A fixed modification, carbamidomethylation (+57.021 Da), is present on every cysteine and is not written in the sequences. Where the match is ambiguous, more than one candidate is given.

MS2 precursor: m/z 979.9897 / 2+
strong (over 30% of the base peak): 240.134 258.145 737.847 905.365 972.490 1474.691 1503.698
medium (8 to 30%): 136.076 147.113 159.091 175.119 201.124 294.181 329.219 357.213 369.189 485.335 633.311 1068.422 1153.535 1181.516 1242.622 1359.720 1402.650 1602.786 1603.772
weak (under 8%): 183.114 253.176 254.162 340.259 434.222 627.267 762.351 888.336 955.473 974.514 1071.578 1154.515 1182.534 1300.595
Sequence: VTGVVTCGNVPLESSFHR [0.99]
Mass error: -1.6 ppm
Explained intensity: 47%
Precursor neutral mass: 1957.965 Da
Order not shown by the fragments: V1-T2, G8-V10, P11-L12, S14-H17
Peak identities:
y1 175.119
b2-H2O 183.114
b2 201.124
b3-H2O 240.134
b3 258.145
a4 329.219
b4 357.213
y5 633.311
y6 762.351
y8-NH3 955.473
y8 972.490
y11 1242.622
y12 1402.650
y13 1503.698
y14 1602.786

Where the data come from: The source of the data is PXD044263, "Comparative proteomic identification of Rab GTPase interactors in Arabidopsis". Biological source: Arabidopsis thaliana. The sample: strain: Col-0; material: roots; treatment: naphthyl acetic acid; dose: 5 µM; time: 3 days after treatment (17 days growth); medium: 0.3x Murashige and Skoog, 1% sucrose, liquid; extract: anti-GFP co-immunoprecipitation of crosslinked microsomes. Protein digestion was performed with trypsin. Tandem mass spectra were obtained on Q Exactive.